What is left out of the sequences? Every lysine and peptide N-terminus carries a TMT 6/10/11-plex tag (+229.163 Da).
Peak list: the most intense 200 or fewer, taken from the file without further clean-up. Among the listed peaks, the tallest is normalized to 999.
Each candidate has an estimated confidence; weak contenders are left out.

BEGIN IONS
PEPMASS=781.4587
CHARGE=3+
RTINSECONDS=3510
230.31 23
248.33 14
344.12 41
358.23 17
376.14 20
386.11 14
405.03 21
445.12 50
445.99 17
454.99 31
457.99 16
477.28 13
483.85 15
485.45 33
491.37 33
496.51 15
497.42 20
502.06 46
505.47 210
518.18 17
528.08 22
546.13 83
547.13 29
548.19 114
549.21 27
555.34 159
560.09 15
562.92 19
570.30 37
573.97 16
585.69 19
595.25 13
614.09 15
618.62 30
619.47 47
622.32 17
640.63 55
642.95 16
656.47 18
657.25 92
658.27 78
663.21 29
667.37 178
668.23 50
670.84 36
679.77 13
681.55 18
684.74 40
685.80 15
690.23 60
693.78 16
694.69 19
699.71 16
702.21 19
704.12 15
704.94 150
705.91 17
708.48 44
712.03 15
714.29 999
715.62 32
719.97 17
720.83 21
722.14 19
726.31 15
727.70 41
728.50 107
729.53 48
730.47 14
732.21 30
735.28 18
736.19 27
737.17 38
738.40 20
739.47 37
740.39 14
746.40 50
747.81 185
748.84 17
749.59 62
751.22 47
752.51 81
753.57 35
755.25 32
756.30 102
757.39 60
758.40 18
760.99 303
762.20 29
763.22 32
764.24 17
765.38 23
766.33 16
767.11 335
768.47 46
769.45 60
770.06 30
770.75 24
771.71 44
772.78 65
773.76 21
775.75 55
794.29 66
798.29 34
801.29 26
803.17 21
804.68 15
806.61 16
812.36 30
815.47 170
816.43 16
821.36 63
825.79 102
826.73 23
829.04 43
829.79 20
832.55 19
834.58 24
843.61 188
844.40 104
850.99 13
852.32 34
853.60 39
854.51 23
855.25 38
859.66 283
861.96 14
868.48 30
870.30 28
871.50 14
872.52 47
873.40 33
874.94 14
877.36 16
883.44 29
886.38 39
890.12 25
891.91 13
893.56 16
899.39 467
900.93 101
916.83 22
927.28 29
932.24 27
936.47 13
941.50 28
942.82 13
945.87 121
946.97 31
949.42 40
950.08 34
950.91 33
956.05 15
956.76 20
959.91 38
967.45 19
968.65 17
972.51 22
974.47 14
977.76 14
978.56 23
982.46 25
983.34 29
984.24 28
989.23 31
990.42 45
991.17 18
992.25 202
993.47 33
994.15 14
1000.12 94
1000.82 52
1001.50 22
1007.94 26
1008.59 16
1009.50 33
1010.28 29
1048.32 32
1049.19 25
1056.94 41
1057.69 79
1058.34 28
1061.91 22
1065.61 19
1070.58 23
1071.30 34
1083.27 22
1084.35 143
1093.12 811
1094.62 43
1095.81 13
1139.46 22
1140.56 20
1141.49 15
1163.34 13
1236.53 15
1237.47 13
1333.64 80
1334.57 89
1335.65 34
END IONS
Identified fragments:
y4: 657.25
y6: 872.52
y15++: 899.39
y17++: 1000.12
b1: 344.12
b3: 546.13
b5: 756.30
b6: 853.60
b7++: 505.47
b14++: 843.61
b16+++: 714.29
a5: 728.50
y11++ or y17+++: 667.37
b3 13C: 547.13
b5 13C: 757.39
y6 13C: 873.40
Best hit: NTTPLPRPPPGLTNPKPS
How sure: very high
Lower-ranked matches: nothing close
Modified residues: only the fixed ones
Molecular formula: C100[13C]8H178N26[15N]2O29
Error: +0.8 ppm
Share of listed intensity explained: 26%
Bonds covered: 8 of 17
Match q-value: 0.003
Protein match: Trinucleotide repeat-containing gene 6B protein (TNRC6B, Q9UPQ9)
Organism: Homo sapiens
Residues the ladder does not order: P4-L5, P8-L12, T13-N14, P15-K16, P17-S18

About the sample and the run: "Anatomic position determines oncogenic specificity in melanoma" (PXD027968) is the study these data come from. Organism of origin: Homo sapiens. Conditions of this sample: strain: WM3918; material: melanoma cells; genotype: CRKL overexpression; extract: anti-V5 immunoprecipitation; multiplexed groups: V5-tagged CRKL bait (6 replicates) and untagged CRKL control (5 replicates). Digestion: trypsin. Instrument used: Orbitrap Fusion Lumos. Fragmentation used: CID. Fragment tolerance: 0.5 m/z.